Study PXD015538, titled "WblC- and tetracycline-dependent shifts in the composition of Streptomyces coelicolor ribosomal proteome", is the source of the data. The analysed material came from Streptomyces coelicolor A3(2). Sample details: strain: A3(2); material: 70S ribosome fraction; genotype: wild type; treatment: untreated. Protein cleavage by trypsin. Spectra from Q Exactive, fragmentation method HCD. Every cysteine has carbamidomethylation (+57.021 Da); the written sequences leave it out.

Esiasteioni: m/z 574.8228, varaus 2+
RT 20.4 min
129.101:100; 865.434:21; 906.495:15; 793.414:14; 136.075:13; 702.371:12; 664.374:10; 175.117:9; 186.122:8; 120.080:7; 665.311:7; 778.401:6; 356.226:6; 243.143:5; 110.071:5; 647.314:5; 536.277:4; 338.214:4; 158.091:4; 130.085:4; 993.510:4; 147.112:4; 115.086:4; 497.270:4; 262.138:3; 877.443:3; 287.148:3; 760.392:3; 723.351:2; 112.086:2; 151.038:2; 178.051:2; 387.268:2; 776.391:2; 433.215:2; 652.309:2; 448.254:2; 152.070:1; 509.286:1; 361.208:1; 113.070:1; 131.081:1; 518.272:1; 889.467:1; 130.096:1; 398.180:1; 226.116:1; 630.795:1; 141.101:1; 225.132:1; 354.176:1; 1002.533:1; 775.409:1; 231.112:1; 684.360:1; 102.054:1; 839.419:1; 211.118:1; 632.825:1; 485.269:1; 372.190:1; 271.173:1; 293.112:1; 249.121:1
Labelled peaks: y1 +K at 147.112; y2 +D at 262.138; y3 +V at 361.208; y5 +FR at 664.374; y6 +E at 793.414; y7 +I at 906.495; b3 +GGK at 243.143; b4 +I at 356.226; b5 +E at 485.269; b9 at 1002.533; y1-18 at 129.101; y1-17 at 130.085; y6-18 at 775.409; y6-17 at 776.391; y7-17 at 889.467; y8-17^2+ at 509.286; b3-18 at 225.132; b3-17 at 226.116; b4-18 at 338.214; EFR internal at 433.215; FRVD internal at 518.272; imm E at 102.054; imm R-17 at 112.086; imm F at 120.080
Peptide: GGKIEFRVDK
Estimated probability: 99%
Mods: none | Chemical formula: C51H85N15O15 | Backbone bonds with an ion: 6 of 9 | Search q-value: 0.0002 | Protein: Large ribosomal subunit protein uL1 (rplA, P48950) | Species: Streptomyces coelicolor | Measured neutral mass: 1147.631 Da
Probably co-isolated: GVKYEGEVIR, charge 2, m/z 575.31; its peaks: y1 at 175.117; y3 at 387.268; b4 at 448.254; y6 at 702.371; y7 at 865.434